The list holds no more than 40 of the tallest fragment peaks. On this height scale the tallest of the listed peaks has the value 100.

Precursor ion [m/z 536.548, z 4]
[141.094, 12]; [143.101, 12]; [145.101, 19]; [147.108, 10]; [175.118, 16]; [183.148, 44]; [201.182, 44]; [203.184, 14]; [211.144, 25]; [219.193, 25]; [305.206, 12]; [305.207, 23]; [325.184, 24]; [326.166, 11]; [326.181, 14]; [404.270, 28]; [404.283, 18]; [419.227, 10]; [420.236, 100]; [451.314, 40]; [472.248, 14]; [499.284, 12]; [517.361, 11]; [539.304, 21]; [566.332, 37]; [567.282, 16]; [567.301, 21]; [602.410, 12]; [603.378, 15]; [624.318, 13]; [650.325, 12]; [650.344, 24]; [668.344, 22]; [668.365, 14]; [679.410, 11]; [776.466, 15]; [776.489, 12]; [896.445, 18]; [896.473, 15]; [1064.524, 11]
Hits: {"[iTRAQ8plex]-DFTLDPINFPLDK[iTRAQ8plex]": "near certain"}
Modifications: an iTRAQ 8-plex tag on the N-terminus and an iTRAQ 8-plex tag on K13; Calculated monoisotopic mass: 2142.1822 Da; Explained intensity: 33%; Cleavages seen: 6 of 12; Measured neutral mass: 2142.163 Da
Interpreted peaks: 420.236 [b1] | 451.314 [y1] | 650.344 [b3-H2O] | 325.184 [PIN internal] | 567.301 [b2] | 539.304 [a2] | 896.473 [b5] | 668.365 [b3] | 776.489 [y4]

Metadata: The sample analysed here came from Arachis hypogaea. Proteomic identification and quantitation of peanut shells under different treatment conditions. Samples were iTRAQ-labelled, pooled into two multiplexed sets, and each set was separated into high-pH reversed-phase fractions analysed by LC-MS/MS. Conditions of this sample: run type: fraction series; material: shell; extract: high-pH reversed-phase peptide fraction; itraq channels: mixed treatment conditions. Proteolytic enzyme: trypsin. What were the spectra measured on? TripleTOF 5600.